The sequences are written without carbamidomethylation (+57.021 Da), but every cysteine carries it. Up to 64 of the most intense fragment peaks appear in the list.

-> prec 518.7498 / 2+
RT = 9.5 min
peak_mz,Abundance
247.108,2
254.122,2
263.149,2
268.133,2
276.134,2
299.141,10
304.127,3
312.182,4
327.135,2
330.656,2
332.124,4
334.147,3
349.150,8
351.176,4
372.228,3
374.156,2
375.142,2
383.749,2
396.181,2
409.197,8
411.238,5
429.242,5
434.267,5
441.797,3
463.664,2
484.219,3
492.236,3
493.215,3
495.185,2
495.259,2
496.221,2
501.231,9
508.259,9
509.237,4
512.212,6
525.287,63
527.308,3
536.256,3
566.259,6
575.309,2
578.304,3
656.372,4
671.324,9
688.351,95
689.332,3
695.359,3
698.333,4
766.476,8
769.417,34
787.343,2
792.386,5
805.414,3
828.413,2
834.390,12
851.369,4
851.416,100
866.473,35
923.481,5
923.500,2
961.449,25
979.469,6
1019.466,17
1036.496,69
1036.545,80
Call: GQYYVNHR [99%]
Calculated monoisotopic mass: 1035.4886 Da | Explained intensity: 56% | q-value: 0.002 | Precursor neutral mass: 1035.485 Da | Residues whose order the peaks leave open: V5-N6, H7-R8
Peak annotations: y2 (312.182), y4 (525.287), y4^2 (263.149), y5 (688.351), y6 (851.416), y7 (979.469), b3 (349.150), b4 (512.212), y3-NH3 (409.197), y4-NH3 (508.259), y5-NH3 (671.324), y6-NH3 (834.390), b3-NH3 (332.124), b4-NH3 (495.185), a4 (484.219), prec (1036.496), int(YY-CO) (299.141), int(YY) (327.135), int(VNH) (351.176)

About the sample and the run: Sampled organism(s): Akkermansia muciniphila ATCC BAA-835. The sample: strain: ATCC BAA-835; treatment: monoculture; medium: BHI base medium; material: cell pellet; time: 24 h. The enzyme used for digestion was trypsin. Data were collected on timsTOF Pro.